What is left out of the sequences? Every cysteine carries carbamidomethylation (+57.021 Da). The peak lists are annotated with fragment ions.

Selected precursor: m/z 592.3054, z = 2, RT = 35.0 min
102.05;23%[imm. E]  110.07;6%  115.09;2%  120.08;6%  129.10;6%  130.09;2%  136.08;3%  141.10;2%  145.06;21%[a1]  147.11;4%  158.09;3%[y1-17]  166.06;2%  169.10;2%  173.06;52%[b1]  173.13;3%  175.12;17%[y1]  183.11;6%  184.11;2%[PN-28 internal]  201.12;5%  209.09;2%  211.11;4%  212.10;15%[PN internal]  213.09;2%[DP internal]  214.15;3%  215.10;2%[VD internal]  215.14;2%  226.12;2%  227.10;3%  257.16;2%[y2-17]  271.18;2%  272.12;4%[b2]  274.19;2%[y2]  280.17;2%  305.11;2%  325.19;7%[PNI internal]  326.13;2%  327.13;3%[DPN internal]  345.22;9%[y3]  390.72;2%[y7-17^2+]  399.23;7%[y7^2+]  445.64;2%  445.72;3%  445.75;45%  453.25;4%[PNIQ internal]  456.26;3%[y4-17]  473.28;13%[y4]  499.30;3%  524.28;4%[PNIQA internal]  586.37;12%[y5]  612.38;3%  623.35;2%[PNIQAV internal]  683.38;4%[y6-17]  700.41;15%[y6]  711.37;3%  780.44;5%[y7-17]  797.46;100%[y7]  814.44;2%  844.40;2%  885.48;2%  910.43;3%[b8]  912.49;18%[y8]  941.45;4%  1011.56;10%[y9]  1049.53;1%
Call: [+43.0058]-EVDPNIQAVR (high)
PTMs: carbamylation on the N-terminus
Molecular formula: C49H82N16O18
Precursor error: -2.6 ppm
Matched intensity: 72%
Protein's organism: Homo sapiens
Measured neutral mass: 1182.596 Da

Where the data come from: Sample from Homo sapiens. Peptides were fragmented with HCD.